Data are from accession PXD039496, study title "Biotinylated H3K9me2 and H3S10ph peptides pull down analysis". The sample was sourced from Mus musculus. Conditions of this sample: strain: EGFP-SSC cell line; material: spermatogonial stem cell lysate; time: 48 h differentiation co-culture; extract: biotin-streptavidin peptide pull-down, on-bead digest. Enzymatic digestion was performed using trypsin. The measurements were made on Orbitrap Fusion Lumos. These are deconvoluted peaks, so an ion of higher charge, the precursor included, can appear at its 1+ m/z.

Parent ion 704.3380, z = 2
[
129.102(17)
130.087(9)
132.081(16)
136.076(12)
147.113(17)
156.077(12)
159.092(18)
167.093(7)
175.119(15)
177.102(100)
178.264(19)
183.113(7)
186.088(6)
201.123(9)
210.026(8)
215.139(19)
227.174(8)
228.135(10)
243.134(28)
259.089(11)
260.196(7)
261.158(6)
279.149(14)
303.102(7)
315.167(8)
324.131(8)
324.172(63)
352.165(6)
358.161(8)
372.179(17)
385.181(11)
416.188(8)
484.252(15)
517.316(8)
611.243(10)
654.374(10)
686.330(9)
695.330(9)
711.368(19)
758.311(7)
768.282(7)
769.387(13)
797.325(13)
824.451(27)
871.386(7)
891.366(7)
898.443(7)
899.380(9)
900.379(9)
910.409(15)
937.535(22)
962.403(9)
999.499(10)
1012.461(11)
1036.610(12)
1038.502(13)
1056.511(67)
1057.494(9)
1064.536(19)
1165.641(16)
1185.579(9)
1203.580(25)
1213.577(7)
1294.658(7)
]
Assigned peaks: 147.113 y1 +K; 260.196 y2 +I; 517.316 y4 +AW; 654.374 y5 +H; 898.443 y7 +ED; 999.499 y8 +T; 1056.511 y9 +G; 1203.580 y10 +F; 352.165 b2 +(cam)-FF; 891.366 b7; 962.403 b8 +A; 129.102 y1-H2O; 130.087 y1-NH3; 1038.502 y9-H2O; 1185.579 y10-H2O; 177.102 a1; 324.172 a2; 695.330 precursor-H2O²⁺; 324.131 internal DHA; 159.092 imm W
Best match: (cam)-FFGTEDHAWIK
P(correct): 0.80